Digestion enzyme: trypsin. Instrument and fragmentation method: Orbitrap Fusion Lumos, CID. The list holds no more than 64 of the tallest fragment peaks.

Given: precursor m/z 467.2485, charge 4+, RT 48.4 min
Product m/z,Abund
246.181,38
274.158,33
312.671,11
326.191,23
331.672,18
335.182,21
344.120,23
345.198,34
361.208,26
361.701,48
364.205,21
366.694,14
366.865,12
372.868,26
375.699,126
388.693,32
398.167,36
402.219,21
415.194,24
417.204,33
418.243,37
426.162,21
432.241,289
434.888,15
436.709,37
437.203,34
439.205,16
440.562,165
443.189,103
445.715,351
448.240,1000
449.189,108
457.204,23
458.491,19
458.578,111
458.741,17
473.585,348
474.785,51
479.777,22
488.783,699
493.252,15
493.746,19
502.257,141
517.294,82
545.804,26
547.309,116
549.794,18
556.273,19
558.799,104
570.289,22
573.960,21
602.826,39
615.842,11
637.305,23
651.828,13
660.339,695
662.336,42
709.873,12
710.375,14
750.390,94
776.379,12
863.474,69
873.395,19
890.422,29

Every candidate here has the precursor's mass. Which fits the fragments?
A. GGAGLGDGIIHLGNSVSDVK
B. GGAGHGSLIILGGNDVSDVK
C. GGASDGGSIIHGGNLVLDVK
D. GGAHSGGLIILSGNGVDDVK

B.

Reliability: firm
Peak annotations:
448.240  y4
488.783  b11^2
660.339  b15^2
445.715  y9^2
432.241  b10^2
502.257  y10^2
375.699  b9^2
547.309  y5
558.799  y11^2
750.390  b9
517.294  b12^2
863.474  b10
662.336  y6
602.826  b14^2
246.181  y2
436.709  y9-H2O^2
437.203  y9-NH3^2
417.204  y8^2
274.158  y5^2
388.693  y7^2
890.422  y9
545.804  b13^2
361.208  y3
637.305  b8
344.120  GGND internal
479.777  b11-H2O^2
873.395  y9-NH3
493.746  y10-NH3^2
549.794  y11-H2O^2
331.672  y6^2
493.252  y10-H2O^2
710.375  b16^2 M+1
366.694  b9-H2O^2
651.828  b15-NH3^2
709.873  b16^2
776.379  y7